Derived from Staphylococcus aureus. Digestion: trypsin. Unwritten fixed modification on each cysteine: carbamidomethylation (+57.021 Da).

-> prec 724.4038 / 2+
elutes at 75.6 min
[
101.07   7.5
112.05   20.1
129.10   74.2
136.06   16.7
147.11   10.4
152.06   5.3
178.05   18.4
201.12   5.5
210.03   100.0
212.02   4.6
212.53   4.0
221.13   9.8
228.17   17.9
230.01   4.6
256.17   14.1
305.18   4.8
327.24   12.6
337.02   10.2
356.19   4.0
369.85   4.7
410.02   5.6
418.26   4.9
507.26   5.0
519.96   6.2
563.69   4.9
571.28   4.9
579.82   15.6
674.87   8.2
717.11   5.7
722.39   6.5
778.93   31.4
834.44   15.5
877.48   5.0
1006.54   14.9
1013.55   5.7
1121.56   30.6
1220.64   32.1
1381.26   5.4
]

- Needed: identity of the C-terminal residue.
  The residue is lysine (K).

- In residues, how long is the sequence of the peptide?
  14 residues.

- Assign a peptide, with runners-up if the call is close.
  VKVN[Deamidated]GTTVTELGTK - high, 98%

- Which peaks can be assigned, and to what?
  y1-H2O: 129.10
y1: 147.11
b2: 228.17
y3: 305.18
b3: 327.24
y4: 418.26
b10-NH3++: 507.26
y13++: 674.87
y10: 1006.54
y11: 1121.56
y12: 1220.64

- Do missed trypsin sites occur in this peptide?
  1 (after K2).

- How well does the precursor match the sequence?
  Taking 724.4038 as the calculated m/z, the error equals +0.1 ppm.

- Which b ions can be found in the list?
  b2 and b3.

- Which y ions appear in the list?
  y1, y3, y4, y10, y11, y12 and y13.